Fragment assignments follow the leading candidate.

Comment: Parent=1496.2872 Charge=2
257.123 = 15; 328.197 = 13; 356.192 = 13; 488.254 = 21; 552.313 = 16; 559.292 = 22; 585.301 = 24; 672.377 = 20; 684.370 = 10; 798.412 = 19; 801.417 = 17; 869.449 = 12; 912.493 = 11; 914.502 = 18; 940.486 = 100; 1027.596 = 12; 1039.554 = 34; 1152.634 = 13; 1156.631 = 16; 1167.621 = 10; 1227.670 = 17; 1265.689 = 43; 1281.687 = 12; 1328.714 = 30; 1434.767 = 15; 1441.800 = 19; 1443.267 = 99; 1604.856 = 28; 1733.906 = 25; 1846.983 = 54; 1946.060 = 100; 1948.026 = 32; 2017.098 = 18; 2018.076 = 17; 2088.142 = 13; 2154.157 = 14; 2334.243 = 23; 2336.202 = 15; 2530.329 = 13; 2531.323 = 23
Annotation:
m/z 488.25: y5
m/z 559.29: y6 +A
m/z 672.38: y7 +L
m/z 801.42: y8 +E
m/z 914.50: y9 +L
m/z 1027.60: y10 +I
m/z 1156.63: y11 +E
m/z 1227.67: y12 +A
m/z 1328.71: y13 +T
m/z 1441.80: y14 +L
m/z 1604.86: y15 +Y
m/z 1733.91: y16 +E
m/z 1846.98: y17 +L
m/z 1946.06: y18 +V
m/z 2017.10: y19 +A
m/z 2088.14: y20 +A
m/z 2334.24: y22-CH4SO
m/z 257.12: int(NAA)
m/z 356.19: int(LAGN)
Best candidate: IGVGAPVYM(ox)AAVLEYLTAEILELAGNAAR 0.90
Modifications: oxidation on M9 | Theoretical neutral mass: 2990.5787 Da | Mass error: -6.3 ppm | Matched intensity: 47% | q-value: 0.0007 | Protein: Core histone macro-H2A.1 (Macroh2a1, Q9QZQ8) | Location: 41-69 | Measured neutral mass: 2990.560 Da

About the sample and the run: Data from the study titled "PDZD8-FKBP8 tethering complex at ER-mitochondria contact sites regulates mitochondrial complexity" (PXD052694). Organism of origin: Mus musculus. Sample details: strain: Neuro2a; material: cells; genotype: Pdzd8-V5-TurboID knock-in; treatment: biotin; dose: 50 µM; time: 30 min; medium: DMEM complete; extract: streptavidin-enriched biotinylated peptides. The digest was prepared with trypsin. Acquisition was done on Q Exactive.